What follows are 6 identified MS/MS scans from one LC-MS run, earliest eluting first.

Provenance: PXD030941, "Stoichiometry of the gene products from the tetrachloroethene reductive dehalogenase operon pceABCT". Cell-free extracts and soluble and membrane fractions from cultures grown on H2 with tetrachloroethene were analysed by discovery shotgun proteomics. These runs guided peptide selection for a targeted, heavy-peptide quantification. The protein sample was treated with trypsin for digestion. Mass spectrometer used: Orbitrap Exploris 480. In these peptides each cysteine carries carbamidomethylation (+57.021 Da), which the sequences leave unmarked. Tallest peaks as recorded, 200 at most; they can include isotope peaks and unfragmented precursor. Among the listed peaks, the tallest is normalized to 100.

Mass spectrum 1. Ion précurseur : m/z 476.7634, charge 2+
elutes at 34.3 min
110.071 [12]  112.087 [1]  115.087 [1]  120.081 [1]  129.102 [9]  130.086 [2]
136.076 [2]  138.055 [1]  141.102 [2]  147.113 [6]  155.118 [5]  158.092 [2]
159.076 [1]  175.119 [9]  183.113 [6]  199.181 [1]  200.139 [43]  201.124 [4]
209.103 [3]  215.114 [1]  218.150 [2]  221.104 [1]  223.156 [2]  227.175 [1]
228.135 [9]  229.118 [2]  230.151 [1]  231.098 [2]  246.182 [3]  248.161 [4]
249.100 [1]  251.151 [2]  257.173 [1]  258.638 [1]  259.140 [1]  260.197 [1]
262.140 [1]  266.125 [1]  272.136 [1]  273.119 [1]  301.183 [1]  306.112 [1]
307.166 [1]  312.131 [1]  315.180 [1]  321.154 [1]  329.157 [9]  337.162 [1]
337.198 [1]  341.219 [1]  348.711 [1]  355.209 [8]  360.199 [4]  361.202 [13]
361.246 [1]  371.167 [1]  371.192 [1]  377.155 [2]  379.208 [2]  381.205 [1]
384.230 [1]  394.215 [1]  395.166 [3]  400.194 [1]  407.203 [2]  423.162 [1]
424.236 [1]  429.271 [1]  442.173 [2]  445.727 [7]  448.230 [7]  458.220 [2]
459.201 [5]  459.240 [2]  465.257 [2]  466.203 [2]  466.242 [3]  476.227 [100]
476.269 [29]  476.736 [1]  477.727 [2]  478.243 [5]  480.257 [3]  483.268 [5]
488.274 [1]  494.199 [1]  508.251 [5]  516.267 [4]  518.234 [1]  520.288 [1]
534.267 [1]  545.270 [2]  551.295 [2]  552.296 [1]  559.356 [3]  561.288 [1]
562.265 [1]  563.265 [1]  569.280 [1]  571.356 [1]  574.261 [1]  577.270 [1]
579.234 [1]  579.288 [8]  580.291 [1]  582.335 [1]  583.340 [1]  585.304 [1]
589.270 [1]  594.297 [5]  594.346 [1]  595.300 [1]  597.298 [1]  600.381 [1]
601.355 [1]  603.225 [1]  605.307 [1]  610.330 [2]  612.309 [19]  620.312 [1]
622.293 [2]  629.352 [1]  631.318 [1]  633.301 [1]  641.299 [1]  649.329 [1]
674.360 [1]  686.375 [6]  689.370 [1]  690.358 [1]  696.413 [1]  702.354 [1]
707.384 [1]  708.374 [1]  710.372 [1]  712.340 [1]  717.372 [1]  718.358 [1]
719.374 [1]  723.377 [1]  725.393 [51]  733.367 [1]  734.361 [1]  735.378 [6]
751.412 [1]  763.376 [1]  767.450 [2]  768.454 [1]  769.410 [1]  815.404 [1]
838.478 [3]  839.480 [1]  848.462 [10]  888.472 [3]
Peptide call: NIIEQHAK - 0.99
Annotation:
147.113: y(1)
218.150: y(2)
355.209: y(3)
483.268: y(4)
612.309: y(5)
725.393: y(6)
838.478: y(7)
228.135: b(2)
341.219: b(3)
735.378: b(6)
129.102: y(1)-H2O
130.086: y(1)-NH3
201.124: y(2)-NH3
337.198: y(3)-H2O
465.257: y(4)-H2O
466.242: y(4)-NH3
594.297: y(5)-H2O
707.384: y(6)-H2O
708.374: y(6)-NH3
717.372: b(6)-H2O
718.358: b(6)-NH3
200.139: a(2)
199.181: int. II-CO
209.103: int. HA
227.175: int. II
266.125: int. QH
337.162: int. QHA
371.192: int. IEQ
377.155: int. EQH-H2O
395.166: int. EQH
466.203: int. EQHA
508.251: int. IEQH
110.071: Imm-H
595.300: y(5)-H2O iso1
839.480: y(7) iso1

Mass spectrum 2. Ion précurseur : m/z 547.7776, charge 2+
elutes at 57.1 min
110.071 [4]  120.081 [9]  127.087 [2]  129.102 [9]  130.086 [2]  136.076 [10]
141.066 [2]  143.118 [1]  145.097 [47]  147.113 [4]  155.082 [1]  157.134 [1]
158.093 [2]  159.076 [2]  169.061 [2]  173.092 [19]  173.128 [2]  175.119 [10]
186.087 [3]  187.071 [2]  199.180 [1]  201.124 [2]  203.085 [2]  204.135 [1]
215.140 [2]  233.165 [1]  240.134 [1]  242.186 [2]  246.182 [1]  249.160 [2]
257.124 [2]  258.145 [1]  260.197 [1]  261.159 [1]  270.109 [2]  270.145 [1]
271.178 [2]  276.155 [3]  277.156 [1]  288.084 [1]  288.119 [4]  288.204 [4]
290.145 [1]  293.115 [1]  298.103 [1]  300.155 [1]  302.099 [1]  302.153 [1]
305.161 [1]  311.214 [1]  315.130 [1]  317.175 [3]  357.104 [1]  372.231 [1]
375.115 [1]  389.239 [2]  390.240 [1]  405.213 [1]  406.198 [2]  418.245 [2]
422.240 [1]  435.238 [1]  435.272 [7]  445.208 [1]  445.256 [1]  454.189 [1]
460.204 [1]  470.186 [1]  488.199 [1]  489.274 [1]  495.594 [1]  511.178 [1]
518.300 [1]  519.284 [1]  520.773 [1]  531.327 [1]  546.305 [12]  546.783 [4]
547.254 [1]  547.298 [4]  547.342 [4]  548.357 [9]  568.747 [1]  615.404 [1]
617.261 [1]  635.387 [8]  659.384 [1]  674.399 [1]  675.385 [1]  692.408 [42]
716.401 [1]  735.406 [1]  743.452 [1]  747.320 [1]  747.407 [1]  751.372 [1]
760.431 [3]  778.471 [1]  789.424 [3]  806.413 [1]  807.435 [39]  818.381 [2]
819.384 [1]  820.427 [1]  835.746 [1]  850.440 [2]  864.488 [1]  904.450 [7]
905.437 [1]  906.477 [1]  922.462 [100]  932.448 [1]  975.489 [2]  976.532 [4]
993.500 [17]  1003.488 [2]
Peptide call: TADN[+0.9840]GSLFLR - 0.99
Annotation:
175.119: y(1)
288.204: y(2)
435.272: y(3)
635.387: y(5)
692.408: y(6)
807.435: y(7)
922.462: y(8)
993.500: y(9)
173.092: b(2)
288.119: b(3)
158.093: y(1)-NH3
271.178: y(2)-NH3
418.245: y(3)-NH3
531.327: y(4)-NH3
674.399: y(6)-H2O
675.385: y(6)-NH3
789.424: y(7)-H2O
904.450: y(8)-H2O
905.437: y(8)-NH3
975.489: y(9)-H2O
155.082: b(2)-H2O
270.109: b(3)-H2O
145.097: a(2)
159.076: int. AD-CO
173.128: int. SL-CO
187.071: int. AD
201.124: int. SL
233.165: int. LF-CO
240.134: int. GSL-H2O
258.145: int. GSL
261.159: int. LF
288.084: int. DN[+0.9840]G
302.099: int. ADN[+0.9840]
375.115: int. DN[+0.9840]GS
405.213: int. GSLF
120.081: Imm-F

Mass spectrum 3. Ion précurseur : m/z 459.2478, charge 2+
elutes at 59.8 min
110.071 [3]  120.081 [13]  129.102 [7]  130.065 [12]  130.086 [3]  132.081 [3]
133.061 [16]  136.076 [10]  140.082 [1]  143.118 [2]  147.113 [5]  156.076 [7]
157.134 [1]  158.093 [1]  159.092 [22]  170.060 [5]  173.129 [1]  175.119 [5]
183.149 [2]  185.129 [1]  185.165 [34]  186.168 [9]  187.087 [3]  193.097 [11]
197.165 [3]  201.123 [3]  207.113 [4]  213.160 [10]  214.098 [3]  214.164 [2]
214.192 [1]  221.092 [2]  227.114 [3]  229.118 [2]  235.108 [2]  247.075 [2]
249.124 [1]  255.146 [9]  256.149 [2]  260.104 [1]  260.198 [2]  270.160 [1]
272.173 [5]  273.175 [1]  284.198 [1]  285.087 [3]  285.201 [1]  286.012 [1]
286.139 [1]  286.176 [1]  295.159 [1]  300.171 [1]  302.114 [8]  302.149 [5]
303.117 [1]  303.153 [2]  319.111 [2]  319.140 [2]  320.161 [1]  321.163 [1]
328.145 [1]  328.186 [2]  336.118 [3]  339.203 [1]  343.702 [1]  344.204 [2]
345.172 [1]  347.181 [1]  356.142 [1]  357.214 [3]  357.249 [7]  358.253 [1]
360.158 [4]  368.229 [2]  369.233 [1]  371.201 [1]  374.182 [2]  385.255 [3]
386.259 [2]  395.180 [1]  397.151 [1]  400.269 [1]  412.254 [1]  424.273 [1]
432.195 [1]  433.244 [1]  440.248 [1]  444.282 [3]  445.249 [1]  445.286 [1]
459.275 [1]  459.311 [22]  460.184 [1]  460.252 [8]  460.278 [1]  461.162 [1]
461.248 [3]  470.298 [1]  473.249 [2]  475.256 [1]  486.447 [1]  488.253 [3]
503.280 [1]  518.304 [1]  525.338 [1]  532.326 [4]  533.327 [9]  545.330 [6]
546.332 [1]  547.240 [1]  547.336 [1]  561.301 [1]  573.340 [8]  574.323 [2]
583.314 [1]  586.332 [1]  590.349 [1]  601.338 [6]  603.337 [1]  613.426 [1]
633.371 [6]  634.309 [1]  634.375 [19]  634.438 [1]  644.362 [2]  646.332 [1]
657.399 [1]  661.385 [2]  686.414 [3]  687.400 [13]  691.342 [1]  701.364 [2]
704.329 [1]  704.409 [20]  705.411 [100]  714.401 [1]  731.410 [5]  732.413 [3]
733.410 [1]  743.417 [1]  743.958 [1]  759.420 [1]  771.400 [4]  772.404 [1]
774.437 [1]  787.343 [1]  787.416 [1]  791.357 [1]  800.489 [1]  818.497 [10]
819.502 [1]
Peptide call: WWTSPLK - 0.90
Annotation:
147.113: y(1)
260.198: y(2)
357.249: y(3)
444.282: y(4)
545.330: y(5)
731.410: y(6)
129.102: y(1)-H2O
130.086: y(1)-NH3
345.172: a(2)
159.092: Imm-W
358.253: y(3) iso1
445.286: y(4) iso1
546.332: y(5) iso1
547.336: y(5) iso2
732.413: y(6) iso1
733.410: y(6) iso2

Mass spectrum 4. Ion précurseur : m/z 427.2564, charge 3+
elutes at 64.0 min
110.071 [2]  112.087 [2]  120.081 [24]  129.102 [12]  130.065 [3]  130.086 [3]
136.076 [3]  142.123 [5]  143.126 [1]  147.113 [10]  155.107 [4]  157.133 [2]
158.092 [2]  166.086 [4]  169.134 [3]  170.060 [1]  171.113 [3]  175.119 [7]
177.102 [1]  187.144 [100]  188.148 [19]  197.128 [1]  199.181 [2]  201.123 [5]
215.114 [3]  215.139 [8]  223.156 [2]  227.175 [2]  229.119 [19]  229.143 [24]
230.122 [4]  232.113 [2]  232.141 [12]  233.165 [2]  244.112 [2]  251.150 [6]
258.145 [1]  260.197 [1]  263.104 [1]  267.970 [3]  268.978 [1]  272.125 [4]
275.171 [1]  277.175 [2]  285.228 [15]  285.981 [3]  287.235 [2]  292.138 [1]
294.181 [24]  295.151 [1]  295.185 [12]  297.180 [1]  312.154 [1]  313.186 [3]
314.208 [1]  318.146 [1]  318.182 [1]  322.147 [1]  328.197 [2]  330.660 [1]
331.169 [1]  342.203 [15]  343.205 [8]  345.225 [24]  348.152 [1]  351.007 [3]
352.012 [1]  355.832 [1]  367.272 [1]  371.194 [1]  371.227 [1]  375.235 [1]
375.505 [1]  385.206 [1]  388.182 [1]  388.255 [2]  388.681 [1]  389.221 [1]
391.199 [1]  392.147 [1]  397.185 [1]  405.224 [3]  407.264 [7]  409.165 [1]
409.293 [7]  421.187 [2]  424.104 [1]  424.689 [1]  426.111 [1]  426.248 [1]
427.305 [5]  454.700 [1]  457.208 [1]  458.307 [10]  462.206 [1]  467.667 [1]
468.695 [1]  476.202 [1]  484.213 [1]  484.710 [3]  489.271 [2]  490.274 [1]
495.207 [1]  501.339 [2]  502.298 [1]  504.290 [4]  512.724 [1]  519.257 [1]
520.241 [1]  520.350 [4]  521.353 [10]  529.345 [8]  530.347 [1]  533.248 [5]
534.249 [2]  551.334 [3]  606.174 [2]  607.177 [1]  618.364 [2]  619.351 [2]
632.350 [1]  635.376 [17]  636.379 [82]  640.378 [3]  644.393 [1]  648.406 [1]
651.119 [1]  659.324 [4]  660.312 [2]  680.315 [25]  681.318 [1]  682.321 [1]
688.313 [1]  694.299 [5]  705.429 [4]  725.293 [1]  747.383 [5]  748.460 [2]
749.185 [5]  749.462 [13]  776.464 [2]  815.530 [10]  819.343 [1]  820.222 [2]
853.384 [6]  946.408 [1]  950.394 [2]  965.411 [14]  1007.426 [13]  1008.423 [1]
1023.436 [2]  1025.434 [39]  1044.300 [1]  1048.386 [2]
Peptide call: HLPGVAGFLLQK - 0.90
Annotation:
147.113: y(1)
275.171: y(2)
388.255: y(3)
501.339: y(4)
648.406: y(5)
705.429: y(6)
776.464: y(7)
251.150: b(2)
405.224: b(4)
504.290: b(5)
632.350: b(7)
129.102: y(1)-H2O
130.086: y(1)-NH3
258.145: y(2)-NH3
371.227: y(3)-NH3
223.156: a(2)
640.378: precursor²⁺
110.071: Imm-H
120.081: Imm-F

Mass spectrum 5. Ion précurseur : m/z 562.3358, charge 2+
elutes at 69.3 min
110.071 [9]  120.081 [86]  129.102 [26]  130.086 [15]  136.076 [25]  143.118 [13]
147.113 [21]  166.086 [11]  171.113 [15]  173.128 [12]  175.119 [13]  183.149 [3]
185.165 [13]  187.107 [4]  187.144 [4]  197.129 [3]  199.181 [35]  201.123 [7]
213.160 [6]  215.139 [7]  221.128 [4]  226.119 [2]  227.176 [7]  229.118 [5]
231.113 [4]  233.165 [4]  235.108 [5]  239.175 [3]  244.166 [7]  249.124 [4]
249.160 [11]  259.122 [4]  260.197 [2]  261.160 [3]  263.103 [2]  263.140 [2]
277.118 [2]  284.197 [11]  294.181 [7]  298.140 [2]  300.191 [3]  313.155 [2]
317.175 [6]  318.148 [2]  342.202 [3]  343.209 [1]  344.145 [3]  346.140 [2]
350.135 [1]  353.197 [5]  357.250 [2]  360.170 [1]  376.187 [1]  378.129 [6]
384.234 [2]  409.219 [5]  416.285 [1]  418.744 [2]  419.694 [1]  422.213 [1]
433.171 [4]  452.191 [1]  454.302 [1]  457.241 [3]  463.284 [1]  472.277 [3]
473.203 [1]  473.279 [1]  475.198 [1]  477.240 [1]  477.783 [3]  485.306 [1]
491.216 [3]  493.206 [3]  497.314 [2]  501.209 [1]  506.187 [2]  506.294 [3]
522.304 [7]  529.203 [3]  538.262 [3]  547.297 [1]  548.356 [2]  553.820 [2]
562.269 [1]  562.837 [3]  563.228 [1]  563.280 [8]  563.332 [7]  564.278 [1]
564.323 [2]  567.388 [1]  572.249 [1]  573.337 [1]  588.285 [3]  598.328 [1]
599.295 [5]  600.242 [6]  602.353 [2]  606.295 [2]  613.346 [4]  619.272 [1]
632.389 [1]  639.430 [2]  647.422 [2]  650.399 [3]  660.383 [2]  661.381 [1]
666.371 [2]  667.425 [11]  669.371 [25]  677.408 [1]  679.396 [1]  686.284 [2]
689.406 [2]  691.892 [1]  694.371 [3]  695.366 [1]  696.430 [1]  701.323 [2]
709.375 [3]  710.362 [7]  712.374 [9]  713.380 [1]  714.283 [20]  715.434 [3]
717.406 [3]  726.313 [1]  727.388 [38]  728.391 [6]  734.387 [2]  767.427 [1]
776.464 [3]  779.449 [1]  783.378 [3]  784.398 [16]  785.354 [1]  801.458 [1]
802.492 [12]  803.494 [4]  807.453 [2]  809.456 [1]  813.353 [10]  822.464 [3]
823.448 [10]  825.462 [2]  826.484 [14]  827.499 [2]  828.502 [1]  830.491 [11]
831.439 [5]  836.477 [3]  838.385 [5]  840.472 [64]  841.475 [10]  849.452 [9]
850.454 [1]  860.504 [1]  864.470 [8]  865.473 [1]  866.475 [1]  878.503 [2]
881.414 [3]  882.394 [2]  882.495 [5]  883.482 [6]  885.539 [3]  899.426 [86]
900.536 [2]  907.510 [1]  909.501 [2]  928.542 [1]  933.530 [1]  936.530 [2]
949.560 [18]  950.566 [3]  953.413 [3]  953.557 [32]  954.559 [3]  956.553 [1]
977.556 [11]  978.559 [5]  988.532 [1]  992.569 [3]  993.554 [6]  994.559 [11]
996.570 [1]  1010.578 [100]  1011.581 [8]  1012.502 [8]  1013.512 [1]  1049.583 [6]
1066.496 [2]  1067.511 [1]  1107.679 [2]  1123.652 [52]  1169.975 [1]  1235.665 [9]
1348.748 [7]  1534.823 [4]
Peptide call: LGLLNRYFK - 0.99
Annotation:
147.113: y(1)
294.181: y(2)
457.241: y(3)
613.346: y(4)
727.388: y(5)
840.472: y(6)
953.557: y(7)
1010.578: y(8)
171.113: b(2)
284.197: b(3)
667.425: b(6)
830.491: b(7)
977.556: b(8)
129.102: y(1)-H2O
130.086: y(1)-NH3
710.362: y(5)-NH3
823.448: y(6)-NH3
936.530: y(7)-NH3
993.554: y(8)-NH3
650.399: b(6)-NH3
143.118: a(2)
639.430: a(6)
802.492: a(7)
949.560: a(8)
553.820: precursor-NH3²⁺
199.181: int. LL-CO
227.176: int. LL
384.234: int. LNR
547.297: int. LNRY
120.081: Imm-F
136.076: Imm-Y
728.391: y(5) iso1
803.494: a(7) iso1
841.475: y(6) iso1
950.566: a(8) iso1
954.559: y(7) iso1
978.559: b(8) iso1
1011.581: y(8) iso1

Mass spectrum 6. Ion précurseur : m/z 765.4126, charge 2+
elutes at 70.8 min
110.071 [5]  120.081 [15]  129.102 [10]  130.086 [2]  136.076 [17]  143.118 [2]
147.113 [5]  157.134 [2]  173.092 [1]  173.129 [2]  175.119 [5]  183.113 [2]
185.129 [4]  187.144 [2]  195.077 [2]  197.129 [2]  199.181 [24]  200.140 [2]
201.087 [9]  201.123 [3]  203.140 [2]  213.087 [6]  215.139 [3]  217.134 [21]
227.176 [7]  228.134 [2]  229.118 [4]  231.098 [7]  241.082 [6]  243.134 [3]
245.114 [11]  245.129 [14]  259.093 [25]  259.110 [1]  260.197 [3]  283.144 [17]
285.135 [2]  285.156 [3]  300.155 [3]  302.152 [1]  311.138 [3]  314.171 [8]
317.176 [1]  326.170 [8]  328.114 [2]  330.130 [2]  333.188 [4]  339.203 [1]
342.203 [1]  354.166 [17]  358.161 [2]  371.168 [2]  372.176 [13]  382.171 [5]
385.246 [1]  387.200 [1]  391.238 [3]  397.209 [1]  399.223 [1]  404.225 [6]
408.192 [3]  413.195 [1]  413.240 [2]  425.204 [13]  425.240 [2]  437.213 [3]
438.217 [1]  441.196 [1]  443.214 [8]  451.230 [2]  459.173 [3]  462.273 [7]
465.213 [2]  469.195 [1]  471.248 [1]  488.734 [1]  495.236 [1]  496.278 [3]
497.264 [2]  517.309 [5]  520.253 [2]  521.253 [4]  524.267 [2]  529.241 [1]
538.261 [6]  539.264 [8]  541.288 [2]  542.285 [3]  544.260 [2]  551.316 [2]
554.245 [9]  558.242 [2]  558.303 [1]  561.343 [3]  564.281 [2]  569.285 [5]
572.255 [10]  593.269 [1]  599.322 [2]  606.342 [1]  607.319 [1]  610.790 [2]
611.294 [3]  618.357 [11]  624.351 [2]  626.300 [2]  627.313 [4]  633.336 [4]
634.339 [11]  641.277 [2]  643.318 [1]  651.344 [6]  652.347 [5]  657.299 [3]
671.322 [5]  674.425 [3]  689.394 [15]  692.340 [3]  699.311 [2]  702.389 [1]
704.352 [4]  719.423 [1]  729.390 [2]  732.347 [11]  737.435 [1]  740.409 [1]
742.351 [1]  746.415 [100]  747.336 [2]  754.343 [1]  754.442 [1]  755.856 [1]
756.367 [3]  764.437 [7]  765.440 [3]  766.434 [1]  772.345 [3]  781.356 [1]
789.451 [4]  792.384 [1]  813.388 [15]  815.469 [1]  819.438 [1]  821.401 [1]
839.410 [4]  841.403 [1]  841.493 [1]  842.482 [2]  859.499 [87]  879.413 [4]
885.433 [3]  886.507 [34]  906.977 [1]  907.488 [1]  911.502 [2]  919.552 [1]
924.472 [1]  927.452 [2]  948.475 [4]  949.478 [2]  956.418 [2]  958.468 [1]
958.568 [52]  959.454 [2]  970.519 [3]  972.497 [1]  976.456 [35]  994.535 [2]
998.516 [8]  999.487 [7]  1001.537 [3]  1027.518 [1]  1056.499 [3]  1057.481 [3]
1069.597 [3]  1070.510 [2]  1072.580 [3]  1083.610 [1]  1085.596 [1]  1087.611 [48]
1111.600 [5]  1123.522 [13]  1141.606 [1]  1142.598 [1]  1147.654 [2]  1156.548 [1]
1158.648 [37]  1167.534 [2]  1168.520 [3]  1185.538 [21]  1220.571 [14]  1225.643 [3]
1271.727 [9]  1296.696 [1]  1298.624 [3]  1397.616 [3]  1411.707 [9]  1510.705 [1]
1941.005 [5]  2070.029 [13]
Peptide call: EELAEVLGATLAGTR - 0.99
Annotation:
175.119: y(1)
333.188: y(3)
404.225: y(4)
517.309: y(5)
618.357: y(6)
689.394: y(7)
746.415: y(8)
859.499: y(9)
958.568: y(10)
1087.611: y(11)
1158.648: y(12)
1271.727: y(13)
259.093: b(2)
372.176: b(3)
443.214: b(4)
572.255: b(5)
671.322: b(6)
387.200: y(4)-NH3
729.390: y(8)-NH3
841.493: y(9)-H2O
1069.597: y(11)-H2O
241.082: b(2)-H2O
354.166: b(3)-H2O
425.204: b(4)-H2O
554.245: b(5)-H2O
231.098: a(2)
544.260: a(5)
157.134: int. LA-CO
173.092: int. AT
185.129: int. LA
187.144: int. TL-CO
197.129: int. TL-H2O
201.087: int. AE
201.123: int. EV-CO
215.139: int. TL
229.118: int. EV
243.134: int. EL
300.155: int. AEV
314.171: int. ELA
342.203: int. EVL
399.223: int. EVLG
413.240: int. LAEV